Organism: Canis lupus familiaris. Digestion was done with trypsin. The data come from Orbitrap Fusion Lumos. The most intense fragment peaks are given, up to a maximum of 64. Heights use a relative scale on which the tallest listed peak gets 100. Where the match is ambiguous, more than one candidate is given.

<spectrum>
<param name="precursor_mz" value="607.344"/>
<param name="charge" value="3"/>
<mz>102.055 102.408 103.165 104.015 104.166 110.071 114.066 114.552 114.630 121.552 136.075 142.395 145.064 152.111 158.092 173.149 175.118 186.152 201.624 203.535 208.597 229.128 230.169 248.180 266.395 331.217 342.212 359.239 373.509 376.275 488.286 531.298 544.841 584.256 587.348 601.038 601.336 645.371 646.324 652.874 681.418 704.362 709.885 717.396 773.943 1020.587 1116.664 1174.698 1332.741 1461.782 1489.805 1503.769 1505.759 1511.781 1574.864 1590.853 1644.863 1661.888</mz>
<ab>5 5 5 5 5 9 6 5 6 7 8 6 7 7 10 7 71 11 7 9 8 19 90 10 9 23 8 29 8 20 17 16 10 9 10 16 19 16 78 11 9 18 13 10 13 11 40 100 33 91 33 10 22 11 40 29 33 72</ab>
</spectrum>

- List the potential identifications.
  1. (tmt)-TAEDLK(tmt)SEELAR	very strong

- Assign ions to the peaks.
  102.055 [imm(E)]; 158.092 [y1-NH3]; 175.118 [y1]; 229.128 [y2-NH3]; 230.169 [cleaved tag]; 331.217 [b1]; 342.212 [y3-NH3]; 359.239 [y3]; 488.286 [y4]; 531.298 [b3]; 601.336 [precursor-H2O 3+]; 645.371 [y9 2+]; 646.324 [b4]; 704.362 [y6]; 709.885 [y10 2+]; 1116.664 [b6]; 1174.698 [y8]; 1332.741 [b8]; 1461.782 [b9]; 1489.805 [y11]; 1574.864 [b10]

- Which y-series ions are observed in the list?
  y1, y3, y4, y6, y8, y9, y10 and y11.

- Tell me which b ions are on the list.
  b1, b3, b4, b6, b8, b9 and b10.

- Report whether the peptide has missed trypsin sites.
  The chain stayed uncut after K6, which makes 1.

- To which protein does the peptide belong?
  Shroom family member 2 (SHROOM2, A0A8C0SLL3), residues 1362 to 1373; number of other genes with the same peptide: 2.